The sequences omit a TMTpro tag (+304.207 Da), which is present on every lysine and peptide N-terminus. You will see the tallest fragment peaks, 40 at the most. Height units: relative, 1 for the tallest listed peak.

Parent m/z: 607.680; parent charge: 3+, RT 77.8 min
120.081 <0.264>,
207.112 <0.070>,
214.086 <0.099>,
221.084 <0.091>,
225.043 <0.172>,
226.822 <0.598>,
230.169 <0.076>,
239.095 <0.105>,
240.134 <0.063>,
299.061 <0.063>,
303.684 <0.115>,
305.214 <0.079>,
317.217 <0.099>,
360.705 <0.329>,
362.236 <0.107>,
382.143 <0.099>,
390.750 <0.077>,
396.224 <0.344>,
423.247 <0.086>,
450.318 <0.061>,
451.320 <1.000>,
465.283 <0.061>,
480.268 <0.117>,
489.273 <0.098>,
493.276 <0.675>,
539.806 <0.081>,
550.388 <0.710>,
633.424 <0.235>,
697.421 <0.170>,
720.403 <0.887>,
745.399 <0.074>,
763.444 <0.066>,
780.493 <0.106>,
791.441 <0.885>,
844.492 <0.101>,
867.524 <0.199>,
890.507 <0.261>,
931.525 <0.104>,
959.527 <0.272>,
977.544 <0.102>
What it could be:
  GMINAVSFM(ox)VK 99%
Monoisotopic mass: 1820.0185 Da
Share of listed intensity explained: 69%
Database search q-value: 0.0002
Order taken from the database: I3-N4
Peak annotations:
120.081 <0.264> <F immonium>,
207.112 <0.070> <unknown>,
214.086 <0.099> <unknown>,
221.084 <0.091> <unknown>,
225.043 <0.172> <unknown>,
226.822 <0.598> <unknown>,
230.169 <0.076> <unknown>,
239.095 <0.105> <unknown>,
240.134 <0.063> <unknown>,
299.061 <0.063> <unknown>,
303.684 <0.115> <unknown>,
305.214 <0.079> <intact tag>,
317.217 <0.099> <unknown>,
360.705 <0.329> <unknown>,
362.236 <0.107> <b1>,
382.143 <0.099> <SFM(ox) internal>,
390.750 <0.077> <unknown>,
396.224 <0.344> <unknown>,
423.247 <0.086> <unknown>,
450.318 <0.061> <unknown>,
451.320 <1.000> <y1>,
465.283 <0.061> <a2>,
480.268 <0.117> <unknown>,
489.273 <0.098> <unknown>,
493.276 <0.675> <b2>,
539.806 <0.081> <unknown>,
550.388 <0.710> <y2>,
633.424 <0.235> <y3-CH4SO>,
697.421 <0.170> <y3>,
720.403 <0.887> <b4>,
745.399 <0.074> <unknown>,
763.444 <0.066> <a5>,
780.493 <0.106> <y4-CH4SO>,
791.441 <0.885> <b5>,
844.492 <0.101> <y4>,
867.524 <0.199> <y5-CH4SO>,
890.507 <0.261> <b6>,
931.525 <0.104> <y5>,
959.527 <0.272> <b7-H2O>,
977.544 <0.102> <b7>

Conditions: The digestion used trypsin. Mass spectrometer: Orbitrap Fusion Lumos.